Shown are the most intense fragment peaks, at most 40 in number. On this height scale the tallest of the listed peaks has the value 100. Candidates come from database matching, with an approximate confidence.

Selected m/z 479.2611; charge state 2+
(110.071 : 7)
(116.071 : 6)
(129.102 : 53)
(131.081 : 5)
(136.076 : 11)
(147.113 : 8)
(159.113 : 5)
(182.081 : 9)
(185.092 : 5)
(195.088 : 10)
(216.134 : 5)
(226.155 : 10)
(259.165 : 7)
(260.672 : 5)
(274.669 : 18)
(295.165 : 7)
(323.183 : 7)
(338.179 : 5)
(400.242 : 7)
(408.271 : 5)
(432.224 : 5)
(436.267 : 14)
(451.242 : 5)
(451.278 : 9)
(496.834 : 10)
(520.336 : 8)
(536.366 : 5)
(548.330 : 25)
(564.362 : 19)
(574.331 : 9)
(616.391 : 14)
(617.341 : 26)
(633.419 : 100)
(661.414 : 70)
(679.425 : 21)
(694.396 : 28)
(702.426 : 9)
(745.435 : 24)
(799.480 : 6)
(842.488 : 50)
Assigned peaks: 110.07 = imm H, 136.08 = imm Y, 182.08 = y1, 185.09 = a2, 295.17 = y2, 323.18 = internal-KGH, 432.22 = y3, 436.27 = internal-KGHI, 451.28 = internal-KKGH, 548.33 = internal-PKKGH, 617.34 = y5, 661.41 = internal-PKKGHI, 745.44 = y6, 842.49 = y7
Proposed sequence: DPKKGHIY, 0.99
Formula: C44H68N12O12; Theoretical neutral mass: 956.5080 Da; Precursor mass error: -0.3 ppm; Bonds covered: 6 of 7; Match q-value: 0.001; Source protein: Complement C1q subcomponent subunit A (C1QA, P02745); Position in protein: 220-227; Observed mass: 956.508 Da

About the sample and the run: The sample was taken from Homo sapiens. Sample conditions: material: lung tumor tissue; clinical group: non-small cell lung carcinoma; extract: MHC class I immunoprecipitation (W6/32), eluted peptides. Enzyme field: none; sample not digested. The experiment used orbitrap as its mass spectrometer.